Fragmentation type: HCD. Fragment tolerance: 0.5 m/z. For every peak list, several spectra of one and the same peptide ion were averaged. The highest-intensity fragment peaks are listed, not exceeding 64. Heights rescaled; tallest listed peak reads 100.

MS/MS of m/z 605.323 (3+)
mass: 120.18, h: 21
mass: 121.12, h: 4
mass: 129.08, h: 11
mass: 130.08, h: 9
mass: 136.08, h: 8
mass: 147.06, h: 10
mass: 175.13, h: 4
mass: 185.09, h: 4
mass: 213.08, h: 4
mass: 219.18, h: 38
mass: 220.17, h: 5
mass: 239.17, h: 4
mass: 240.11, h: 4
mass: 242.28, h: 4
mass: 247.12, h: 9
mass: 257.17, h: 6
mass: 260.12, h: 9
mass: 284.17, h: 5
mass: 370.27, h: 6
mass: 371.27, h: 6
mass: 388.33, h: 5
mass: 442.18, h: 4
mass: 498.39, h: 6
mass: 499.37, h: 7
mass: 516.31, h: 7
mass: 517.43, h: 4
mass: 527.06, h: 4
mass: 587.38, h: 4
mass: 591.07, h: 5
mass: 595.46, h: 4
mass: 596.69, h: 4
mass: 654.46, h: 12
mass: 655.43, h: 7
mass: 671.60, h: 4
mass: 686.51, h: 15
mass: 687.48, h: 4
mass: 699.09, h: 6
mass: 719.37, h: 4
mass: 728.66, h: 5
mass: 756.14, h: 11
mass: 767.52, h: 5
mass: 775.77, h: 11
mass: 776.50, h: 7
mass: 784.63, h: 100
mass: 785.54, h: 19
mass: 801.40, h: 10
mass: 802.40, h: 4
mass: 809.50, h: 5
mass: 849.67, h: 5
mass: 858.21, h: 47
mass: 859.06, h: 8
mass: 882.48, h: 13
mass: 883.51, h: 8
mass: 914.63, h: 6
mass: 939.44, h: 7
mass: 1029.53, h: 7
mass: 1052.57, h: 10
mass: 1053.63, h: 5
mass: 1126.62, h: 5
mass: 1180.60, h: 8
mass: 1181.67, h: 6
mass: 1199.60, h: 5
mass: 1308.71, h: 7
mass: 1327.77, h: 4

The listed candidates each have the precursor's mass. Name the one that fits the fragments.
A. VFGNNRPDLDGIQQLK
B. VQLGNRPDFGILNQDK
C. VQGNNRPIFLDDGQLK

Best fit: A

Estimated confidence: high
Peak assignments: 147.06 y1, 260.12 y2, 388.33 y3, 516.31 y4, 686.51 y6, 801.40 y7, 914.63 y8, 1029.53 y9, 1126.62 y10, 699.09 y12^2, 756.14 y13^2, 784.63 y14^2, 858.21 y15^2, 247.12 b2, 129.08 y1-H2O, 370.27 y3-H2O, 371.27 y3-NH3, 882.48 b8-H2O, 219.18 a2, 120.18 imm. F, 687.48 y6 M+1, 802.40 y7 M+1, 883.51 b8-H2O M+1